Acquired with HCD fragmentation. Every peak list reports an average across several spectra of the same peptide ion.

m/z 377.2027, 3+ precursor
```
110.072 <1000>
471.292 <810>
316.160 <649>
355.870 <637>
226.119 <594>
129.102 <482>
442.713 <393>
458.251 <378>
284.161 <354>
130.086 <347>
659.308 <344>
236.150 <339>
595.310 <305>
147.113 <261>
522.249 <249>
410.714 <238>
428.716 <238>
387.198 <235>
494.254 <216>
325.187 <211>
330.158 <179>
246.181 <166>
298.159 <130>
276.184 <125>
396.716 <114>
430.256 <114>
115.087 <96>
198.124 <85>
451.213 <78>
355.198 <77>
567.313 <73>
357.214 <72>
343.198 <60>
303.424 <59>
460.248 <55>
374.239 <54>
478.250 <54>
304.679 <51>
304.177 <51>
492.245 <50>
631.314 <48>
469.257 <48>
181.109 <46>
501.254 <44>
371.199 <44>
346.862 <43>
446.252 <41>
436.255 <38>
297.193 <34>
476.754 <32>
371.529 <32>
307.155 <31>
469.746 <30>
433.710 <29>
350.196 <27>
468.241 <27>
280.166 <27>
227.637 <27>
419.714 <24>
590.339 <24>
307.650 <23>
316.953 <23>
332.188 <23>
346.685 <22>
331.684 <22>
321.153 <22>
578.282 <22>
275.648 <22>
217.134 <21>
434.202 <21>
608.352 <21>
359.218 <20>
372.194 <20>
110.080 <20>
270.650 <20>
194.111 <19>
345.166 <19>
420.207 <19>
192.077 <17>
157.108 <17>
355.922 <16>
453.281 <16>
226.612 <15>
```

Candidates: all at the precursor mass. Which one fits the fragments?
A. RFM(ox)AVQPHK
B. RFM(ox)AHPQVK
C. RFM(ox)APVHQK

B fits best.

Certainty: 99%
Peak identities:
  110.072 immonium H
  129.102 y1-H2O
  130.086 y1-NH3
  147.113 y1
  198.124 PQ-CO internal
  226.119 PQ internal
  227.637 y4-NH3²⁺
  236.150 y4²⁺
  246.181 y2
  276.184 a2
  304.177 b2
  304.679 y5²⁺
  321.153 b5-H2O²⁺
  325.187 PQV internal
  330.158 b5²⁺
  331.684 y6-NH3²⁺
  355.870 precursor-CH4SO³⁺
  357.214 y3-NH3
  371.199 precursor-H2O³⁺
  371.529 precursor-NH3³⁺
  374.239 y3
  433.710 b7-H2O²⁺
  442.713 b7²⁺
  451.213 b3
  453.281 y4-H2O
  458.251 b4-CH4SO
  471.292 y4
  492.245 b8²⁺
  494.254 a4
  522.249 b4
  595.310 b5-CH4SO
  608.352 y5
  631.314 a5
  659.308 b5